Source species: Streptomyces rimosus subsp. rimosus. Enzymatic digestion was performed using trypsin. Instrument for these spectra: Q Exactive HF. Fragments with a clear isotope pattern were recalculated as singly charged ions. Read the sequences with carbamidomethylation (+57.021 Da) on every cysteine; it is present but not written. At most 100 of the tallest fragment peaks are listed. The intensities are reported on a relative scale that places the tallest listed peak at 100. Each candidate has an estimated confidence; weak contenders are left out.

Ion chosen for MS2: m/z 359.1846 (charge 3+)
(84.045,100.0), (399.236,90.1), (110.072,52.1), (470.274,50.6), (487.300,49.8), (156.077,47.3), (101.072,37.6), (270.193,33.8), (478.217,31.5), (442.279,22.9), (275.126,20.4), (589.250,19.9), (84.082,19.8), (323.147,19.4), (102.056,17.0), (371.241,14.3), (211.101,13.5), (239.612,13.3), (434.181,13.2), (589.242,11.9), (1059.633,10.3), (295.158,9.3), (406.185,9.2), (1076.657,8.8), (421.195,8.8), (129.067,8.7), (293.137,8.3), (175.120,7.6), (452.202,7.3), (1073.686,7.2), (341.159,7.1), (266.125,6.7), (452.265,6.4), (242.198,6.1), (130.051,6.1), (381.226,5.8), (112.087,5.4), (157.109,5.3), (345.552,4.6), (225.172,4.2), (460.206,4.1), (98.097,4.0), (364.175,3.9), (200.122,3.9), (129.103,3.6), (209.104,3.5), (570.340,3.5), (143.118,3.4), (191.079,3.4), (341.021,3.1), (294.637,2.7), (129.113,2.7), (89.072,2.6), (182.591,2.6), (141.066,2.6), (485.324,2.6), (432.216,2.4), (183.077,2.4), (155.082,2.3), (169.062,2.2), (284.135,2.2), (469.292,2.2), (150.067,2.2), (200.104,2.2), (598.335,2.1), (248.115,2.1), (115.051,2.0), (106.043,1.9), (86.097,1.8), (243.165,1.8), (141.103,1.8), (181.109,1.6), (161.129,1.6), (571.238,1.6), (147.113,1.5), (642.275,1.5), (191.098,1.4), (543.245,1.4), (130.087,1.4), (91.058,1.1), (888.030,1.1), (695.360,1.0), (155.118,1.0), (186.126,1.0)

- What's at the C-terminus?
  H, histidine.

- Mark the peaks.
  84.045 immonium E-H2O | 86.097 immonium L/I | 101.072 immonium Q | 102.056 immonium E | 110.072 immonium H | 112.087 immonium R-NH3 | 115.051 int. GG | 129.067 int. GA | 129.113 a1 | 156.077 y1 | 181.109 int. AH-CO | 182.591 y3²⁺ | 200.104 int. AQ | 200.122 b3²⁺ | 209.104 int. AH | 211.101 y4²⁺ | 239.612 y5²⁺ | 242.198 a2 | 266.125 int. GAH | 270.193 b2 | 275.126 y2-H2O | 293.137 y2 | 323.147 int. GGAH | 364.175 y3 | 371.241 a3 | 381.226 b3-H2O | 399.236 b3 | 421.195 y4 | 442.279 a4 | 452.265 b4-H2O | 470.274 b4 | 478.217 y5 | 570.340 a5 | 589.250 y6-NH3 | 598.335 b5

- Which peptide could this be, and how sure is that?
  {"RLEAQGGAHH": "99%"}

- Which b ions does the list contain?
  b2, b3, b4 and b5.